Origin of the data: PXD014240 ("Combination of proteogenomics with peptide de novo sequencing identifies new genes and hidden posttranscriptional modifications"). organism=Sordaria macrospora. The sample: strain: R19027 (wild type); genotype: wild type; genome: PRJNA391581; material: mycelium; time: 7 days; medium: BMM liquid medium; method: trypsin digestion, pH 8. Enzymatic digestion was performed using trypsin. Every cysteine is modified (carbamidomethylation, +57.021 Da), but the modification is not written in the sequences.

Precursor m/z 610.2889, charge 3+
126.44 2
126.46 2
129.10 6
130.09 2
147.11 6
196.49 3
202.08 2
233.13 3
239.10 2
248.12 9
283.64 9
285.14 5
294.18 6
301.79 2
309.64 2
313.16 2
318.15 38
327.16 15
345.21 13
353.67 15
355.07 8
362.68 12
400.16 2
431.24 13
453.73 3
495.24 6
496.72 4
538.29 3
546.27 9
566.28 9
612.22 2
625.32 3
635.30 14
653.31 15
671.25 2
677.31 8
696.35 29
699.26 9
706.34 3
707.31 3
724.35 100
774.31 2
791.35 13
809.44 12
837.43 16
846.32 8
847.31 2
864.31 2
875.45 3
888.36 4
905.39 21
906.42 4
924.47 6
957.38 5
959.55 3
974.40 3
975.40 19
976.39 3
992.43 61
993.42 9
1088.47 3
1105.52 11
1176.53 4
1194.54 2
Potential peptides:
#1 RHSNASAISNNMDHFK [high]
Mods: none
Chemical formula: C75H117N27O25S
Theoretical neutral mass: 1827.8435 Da
Protein: Hyaluronan/mRNA-binding protein domain-containing protein (SMACR_05573, A0A8S8ZAA4)
Residues: 74-89
Measured neutral mass: 1827.845 Da
Interpreted peaks:
126.44 2 unknown
126.46 2 unknown
129.10 6 y1-H2O
130.09 2 y1-NH3
147.11 6 y1
196.49 3 unknown
202.08 2 int(SN)
233.13 3 unknown
239.10 2 unknown
248.12 9 b4++
283.64 9 b5++
285.14 5 int(HF)
294.18 6 y2
301.79 2 unknown
309.64 2 unknown
313.16 2 unknown
318.15 38 b6-H2O++
327.16 15 b6++
345.21 13 unknown
353.67 15 b7-H2O++
355.07 8 unknown
362.68 12 b7++
400.16 2 int(DHF)
431.24 13 y3
453.73 3 b9-H2O++
495.24 6 b4
496.72 4 y8++
538.29 3 a5
546.27 9 y4
566.28 9 b5
612.22 2 unknown
625.32 3 a6
635.30 14 b6-H2O
653.31 15 b6
671.25 2 unknown
677.31 8 y5
696.35 29 a7
699.26 9 unknown
706.34 3 b7-H2O
707.31 3 b7-NH3
724.35 100 b7
774.31 2 unknown
791.35 13 y6
809.44 12 a8
837.43 16 b8
846.32 8 unknown
847.31 2 unknown
864.31 2 unknown
875.45 3 unknown
888.36 4 y7-NH3
905.39 21 y7
906.42 4 unknown
924.47 6 b9
957.38 5 unknown
959.55 3 unknown
974.40 3 unknown
975.40 19 y8-NH3
976.39 3 unknown
992.43 61 y8
993.42 9 unknown
1088.47 3 y9-NH3
1105.52 11 y9
1176.53 4 y10
1194.54 2 unknown